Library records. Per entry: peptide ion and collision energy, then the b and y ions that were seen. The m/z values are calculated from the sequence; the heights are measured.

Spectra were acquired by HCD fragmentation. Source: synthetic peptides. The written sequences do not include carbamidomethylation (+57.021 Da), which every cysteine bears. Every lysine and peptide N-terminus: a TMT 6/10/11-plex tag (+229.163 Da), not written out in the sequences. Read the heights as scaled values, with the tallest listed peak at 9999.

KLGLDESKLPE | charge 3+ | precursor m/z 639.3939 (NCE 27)
245.113: 4422 (y2+)
294.218: 769 (b1++)
350.760: 769 (b2++)
358.197: 577 (y3+)
379.270: 769 (b3++)
435.812: 1922 (b4++)
493.326: 9999 (b5++)
587.428: 385 (b1+)
601.363: 961 (b7++)
715.455: 385 (y4+)
779.992: 1346 (b8++)
802.487: 1154 (y5+)
836.534: 3077 (b9++)
931.530: 2115 (y6+)
985.645: 192 (b5+)
1046.557: 577 (y7+)
1216.662: 385 (y9+)

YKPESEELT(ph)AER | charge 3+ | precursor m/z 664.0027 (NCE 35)
175.119: 9999 (y1+)
304.162: 800 (y2+)
375.199: 3601 (y3+)
375.749: 7001 (b2++)
393.234: 2600 (b1+)
488.797: 5497 (b4++)
532.313: 800 (b5++)
596.834: 4299 (b6++)
661.356: 8700 (b7++)
717.898: 2600 (b8++)

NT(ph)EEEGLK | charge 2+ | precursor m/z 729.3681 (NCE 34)
344.213: 4399 (b1+)
376.276: 6899 (y1+)
489.360: 1200 (y2+)
525.227: 3100 (b2+)
546.381: 6098 (y3+)
654.270: 1100 (b3+)
675.424: 4099 (y4+)
783.312: 1600 (b4+)
804.466: 3999 (y5+)
912.355: 1100 (b5+)
933.509: 9999 (y6+)
969.376: 600 (b6+)
1082.460: 800 (b7+)